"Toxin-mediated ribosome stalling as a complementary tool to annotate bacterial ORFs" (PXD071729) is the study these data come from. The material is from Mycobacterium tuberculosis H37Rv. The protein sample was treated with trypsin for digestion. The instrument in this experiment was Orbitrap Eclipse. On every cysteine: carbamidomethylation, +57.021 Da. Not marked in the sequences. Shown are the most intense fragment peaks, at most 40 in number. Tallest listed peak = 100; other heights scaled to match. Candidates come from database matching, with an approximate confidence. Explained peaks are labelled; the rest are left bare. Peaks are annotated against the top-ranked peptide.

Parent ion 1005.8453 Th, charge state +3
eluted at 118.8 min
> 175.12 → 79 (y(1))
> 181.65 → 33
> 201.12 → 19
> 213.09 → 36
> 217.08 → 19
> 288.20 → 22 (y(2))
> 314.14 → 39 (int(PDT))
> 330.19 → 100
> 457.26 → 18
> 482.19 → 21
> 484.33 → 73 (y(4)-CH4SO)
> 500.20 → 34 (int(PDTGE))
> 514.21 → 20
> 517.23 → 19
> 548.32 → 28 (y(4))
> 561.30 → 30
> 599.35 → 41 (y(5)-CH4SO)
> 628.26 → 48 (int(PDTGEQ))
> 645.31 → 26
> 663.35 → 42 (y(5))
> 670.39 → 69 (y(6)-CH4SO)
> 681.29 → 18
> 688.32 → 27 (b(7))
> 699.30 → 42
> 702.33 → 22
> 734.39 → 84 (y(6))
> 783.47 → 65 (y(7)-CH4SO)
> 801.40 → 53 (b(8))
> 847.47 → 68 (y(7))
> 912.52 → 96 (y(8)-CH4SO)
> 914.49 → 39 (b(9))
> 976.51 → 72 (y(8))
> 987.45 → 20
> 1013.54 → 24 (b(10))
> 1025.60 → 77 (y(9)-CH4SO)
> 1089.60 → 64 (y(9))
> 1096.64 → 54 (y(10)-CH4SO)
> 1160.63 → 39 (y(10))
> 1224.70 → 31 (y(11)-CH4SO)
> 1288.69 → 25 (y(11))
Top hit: LGVDTDSLLVSQPDTGEQALEIADM(+15.99)LIR (high)
Explained intensity: 75%
Backbone bonds with an ion: 14 of 27
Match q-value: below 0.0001
From protein: Protein RecA (recA, P9WHJ3)
Species: Mycobacterium tuberculosis
Residues the ladder does not order: L1-S7, S11-E17, M25-L26